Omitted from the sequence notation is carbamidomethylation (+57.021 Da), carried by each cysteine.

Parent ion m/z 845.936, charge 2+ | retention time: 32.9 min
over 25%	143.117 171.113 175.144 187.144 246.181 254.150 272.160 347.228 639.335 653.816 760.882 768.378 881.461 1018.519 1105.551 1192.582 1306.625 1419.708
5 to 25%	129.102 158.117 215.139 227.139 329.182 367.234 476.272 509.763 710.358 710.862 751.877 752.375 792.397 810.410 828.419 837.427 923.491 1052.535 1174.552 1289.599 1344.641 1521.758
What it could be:
1) GITINSSHIEYE[+14.0157]TAK[+14.0157] | 25%
Peak annotations: [(143.117, "a2"), (171.113, "b2"), (215.139, "y2-NH3"), (254.150, "b3-H2O"), (272.160, "b3"), (329.182, "internal TIN"), (367.234, "b4-H2O"), (476.272, "y4"), (509.763, "y8++"), (639.335, "y5"), (653.816, "y11++"), (710.358, "y12++"), (710.862, "y12++ isotope"), (751.877, "y13-H2O++"), (752.375, "y13-NH3++"), (760.882, "y13++"), (768.378, "y6"), (792.397, "b8-H2O"), (810.410, "b8"), (837.427, "p-NH3++"), (881.461, "y7"), (923.491, "b9"), (1018.519, "y8"), (1052.535, "b10"), (1105.551, "y9"), (1192.582, "y10"), (1289.599, "y11-NH3"), (1306.625, "y11"), (1419.708, "y12")]

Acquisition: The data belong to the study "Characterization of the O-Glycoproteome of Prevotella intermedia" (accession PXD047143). Sample organism: Prevotella intermedia ATCC 25611 = DSM 20706. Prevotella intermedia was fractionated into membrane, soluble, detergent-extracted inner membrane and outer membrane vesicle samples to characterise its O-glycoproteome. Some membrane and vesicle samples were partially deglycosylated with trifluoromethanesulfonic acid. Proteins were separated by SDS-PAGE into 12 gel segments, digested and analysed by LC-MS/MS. Recorded for this sample: strain: ATCC 25611. Digest: trypsin. Data were collected on Orbitrap Fusion Lumos.